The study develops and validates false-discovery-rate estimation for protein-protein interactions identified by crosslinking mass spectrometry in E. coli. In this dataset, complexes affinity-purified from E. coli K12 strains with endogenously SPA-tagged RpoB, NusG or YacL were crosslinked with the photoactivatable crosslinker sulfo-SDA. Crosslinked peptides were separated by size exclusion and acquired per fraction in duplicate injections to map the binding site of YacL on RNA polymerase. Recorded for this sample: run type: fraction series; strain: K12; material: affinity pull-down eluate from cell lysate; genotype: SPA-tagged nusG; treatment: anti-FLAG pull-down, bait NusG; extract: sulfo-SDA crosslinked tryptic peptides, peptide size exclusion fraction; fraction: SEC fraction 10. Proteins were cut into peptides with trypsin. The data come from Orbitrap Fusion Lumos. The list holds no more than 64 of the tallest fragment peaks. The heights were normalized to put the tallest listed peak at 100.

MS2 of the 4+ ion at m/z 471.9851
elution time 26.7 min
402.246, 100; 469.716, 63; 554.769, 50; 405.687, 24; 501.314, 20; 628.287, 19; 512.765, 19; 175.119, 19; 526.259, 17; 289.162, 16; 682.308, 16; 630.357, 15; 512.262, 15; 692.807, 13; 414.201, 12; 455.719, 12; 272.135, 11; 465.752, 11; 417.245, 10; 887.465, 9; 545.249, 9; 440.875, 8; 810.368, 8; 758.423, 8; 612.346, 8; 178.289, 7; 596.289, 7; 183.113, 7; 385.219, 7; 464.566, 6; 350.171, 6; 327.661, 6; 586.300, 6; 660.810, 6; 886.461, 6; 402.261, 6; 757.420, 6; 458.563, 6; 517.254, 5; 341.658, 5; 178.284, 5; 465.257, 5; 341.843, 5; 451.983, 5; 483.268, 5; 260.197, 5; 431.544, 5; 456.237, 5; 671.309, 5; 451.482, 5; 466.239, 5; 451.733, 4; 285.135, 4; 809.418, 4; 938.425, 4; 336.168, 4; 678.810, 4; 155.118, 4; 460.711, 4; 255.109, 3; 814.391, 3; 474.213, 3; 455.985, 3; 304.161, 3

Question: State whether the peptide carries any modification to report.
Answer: Yes, record oxidation on M11.

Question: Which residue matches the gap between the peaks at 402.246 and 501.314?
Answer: Gap 99.068: valine (V), residue mass 99.068.

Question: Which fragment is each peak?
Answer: y1 at 175.119, y2-NH3 at 272.135, y2 at 289.162, b6++ at 341.658, y3-NH3 at 385.219, y3 at 402.246, b7++ at 405.687, prec-CH4SO++++ at 455.985, prec-CH4SO++++ isotope at 456.237, b8-H2O++ at 460.711, b8++ at 469.716, b4 at 474.213, y4 at 501.314, b9-H2O++ at 517.254, b9++ at 526.259, b5 at 545.249, b10++ at 554.769, y5-H2O at 612.346, b11++ at 628.287, y5 at 630.357, b6 at 682.308, b12++ at 692.807, b7 at 810.368, b8 at 938.425

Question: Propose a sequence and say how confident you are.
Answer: GREMAHQQIGM[+15.9949]EVLNR, secure